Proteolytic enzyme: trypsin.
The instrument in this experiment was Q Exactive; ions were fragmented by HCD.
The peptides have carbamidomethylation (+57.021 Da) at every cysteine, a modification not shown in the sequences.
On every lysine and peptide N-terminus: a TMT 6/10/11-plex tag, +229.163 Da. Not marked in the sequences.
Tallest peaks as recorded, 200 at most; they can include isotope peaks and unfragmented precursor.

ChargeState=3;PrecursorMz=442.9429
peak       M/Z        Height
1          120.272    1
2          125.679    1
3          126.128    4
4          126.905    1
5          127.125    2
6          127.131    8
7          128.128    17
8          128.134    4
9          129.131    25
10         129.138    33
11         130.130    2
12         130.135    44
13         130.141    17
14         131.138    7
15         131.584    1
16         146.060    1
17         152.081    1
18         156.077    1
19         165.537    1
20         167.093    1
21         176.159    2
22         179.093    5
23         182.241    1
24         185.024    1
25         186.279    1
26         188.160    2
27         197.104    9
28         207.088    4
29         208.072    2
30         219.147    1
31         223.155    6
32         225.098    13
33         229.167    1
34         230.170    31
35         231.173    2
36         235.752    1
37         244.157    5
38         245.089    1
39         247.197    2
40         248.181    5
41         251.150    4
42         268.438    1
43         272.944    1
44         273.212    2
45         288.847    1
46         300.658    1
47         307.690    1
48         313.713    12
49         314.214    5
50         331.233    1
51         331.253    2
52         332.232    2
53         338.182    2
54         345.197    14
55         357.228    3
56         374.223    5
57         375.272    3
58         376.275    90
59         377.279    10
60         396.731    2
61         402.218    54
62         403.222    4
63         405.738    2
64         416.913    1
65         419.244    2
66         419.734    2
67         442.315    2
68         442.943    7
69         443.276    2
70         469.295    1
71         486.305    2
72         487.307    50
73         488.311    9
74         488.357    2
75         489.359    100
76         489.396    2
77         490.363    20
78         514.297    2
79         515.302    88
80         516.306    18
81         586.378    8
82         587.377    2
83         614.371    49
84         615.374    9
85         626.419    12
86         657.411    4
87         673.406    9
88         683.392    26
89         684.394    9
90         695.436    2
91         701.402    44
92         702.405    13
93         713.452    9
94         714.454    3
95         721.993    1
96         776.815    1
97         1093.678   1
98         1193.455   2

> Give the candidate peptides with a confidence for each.
DGIVSHLK [99%]

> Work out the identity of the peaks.
y1 +K at 376.275, y2 +L at 489.359, y3 +H at 626.419, y3^2 at 313.713, y4 +S at 713.452, y4^2 at 357.228, b1 +D at 345.197, b2 +G at 402.218, b3 +I at 515.302, b4 +V at 614.371, b5 +S at 701.402, b6^2 +H at 419.734, y4-H2O at 695.436, b5-H2O at 683.392, a2 at 374.223, a3 at 487.307, a4 at 586.378, a5 at 673.406, precursor^3 at 442.943, int SH-CO at 197.104, int SH-H2O at 207.088, int HL-CO at 223.155, int SH at 225.098, int HL at 251.150, int SHL at 338.182, tag ion at 230.170, reporter at 126.128, reporter at 127.125, reporter at 127.131, reporter at 128.128, reporter at 128.134, reporter at 129.131, reporter at 129.138, reporter at 130.130, reporter at 130.135, reporter at 130.141, reporter at 131.138, tag ion isotope at 231.173, y3^2 isotope at 314.214, y1 isotope at 377.279, b2 isotope at 403.222, precursor^3 isotope at 443.276, a3 isotope at 488.311, y2 isotope at 490.363, b3 isotope at 516.306, a4 isotope at 587.377, b4 isotope at 615.374, b5-H2O isotope at 684.394, b5 isotope at 702.405, y4 isotope at 714.454

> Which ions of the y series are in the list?
y1, y2, y3 and y4.